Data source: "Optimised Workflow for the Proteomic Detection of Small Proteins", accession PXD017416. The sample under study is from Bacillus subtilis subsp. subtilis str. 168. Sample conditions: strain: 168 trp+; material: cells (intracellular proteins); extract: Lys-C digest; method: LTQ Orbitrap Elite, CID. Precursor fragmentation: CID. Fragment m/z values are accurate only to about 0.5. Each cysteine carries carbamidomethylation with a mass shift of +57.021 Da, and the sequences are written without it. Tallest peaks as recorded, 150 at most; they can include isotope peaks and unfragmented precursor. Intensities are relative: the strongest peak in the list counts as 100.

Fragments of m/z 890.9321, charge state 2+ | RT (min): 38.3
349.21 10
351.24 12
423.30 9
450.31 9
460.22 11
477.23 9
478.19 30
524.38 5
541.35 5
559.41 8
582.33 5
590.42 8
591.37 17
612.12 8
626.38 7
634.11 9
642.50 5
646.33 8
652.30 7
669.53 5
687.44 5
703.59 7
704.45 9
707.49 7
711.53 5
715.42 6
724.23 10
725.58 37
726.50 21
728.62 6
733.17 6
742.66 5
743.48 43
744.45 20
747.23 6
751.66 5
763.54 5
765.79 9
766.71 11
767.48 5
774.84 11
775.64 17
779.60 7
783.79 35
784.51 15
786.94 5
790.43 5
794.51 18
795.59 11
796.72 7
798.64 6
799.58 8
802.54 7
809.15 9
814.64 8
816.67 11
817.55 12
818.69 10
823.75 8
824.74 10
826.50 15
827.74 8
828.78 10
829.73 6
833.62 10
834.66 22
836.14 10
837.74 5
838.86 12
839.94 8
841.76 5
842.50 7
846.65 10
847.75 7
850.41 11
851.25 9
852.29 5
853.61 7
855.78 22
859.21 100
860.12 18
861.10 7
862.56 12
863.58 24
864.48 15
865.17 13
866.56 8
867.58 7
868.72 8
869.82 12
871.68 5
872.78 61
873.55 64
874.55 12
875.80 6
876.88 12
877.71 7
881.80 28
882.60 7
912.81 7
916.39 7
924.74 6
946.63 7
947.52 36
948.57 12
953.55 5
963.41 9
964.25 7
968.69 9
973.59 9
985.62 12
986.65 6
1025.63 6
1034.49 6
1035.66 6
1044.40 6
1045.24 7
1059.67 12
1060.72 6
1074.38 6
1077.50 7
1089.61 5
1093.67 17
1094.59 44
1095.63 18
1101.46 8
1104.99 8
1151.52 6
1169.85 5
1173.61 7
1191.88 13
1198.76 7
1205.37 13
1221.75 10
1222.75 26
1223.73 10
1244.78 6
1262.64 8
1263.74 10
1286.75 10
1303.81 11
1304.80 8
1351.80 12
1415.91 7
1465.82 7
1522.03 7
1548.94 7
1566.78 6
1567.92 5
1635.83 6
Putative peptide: ITTNEQFNELIQ(+0.98)SDK [confident]
Monoisotopic mass: 1779.8527 Da; Cleavages seen: 12 of 14; Species: Bacillus subtilis; Residues whose order the peaks leave open: S13-K15
Ion assignments: 349.21 [y3] | 478.19 [y4] | 591.37 [y5] | 704.45 [y6] | 833.62 [y7] | 947.52 [y8] | 1094.59 [y9] | 1222.75 [y10] | 612.12 [y10²⁺] | 1351.80 [y11] | 1465.82 [y12] | 1566.78 [y13] | 783.79 [y13²⁺] | 834.66 [y14²⁺] | 559.41 [b5] | 1077.50 [b9] | 1303.81 [b11] | 460.22 [y4-H2O] | 541.35 [b5-H2O] | 1173.61 [b10-NH3] | 1286.75 [b11-NH3] | 1095.63 [y9 isotope] | 1223.73 [y10 isotope] | 1304.80 [b11 isotope] | 1567.92 [y13 isotope]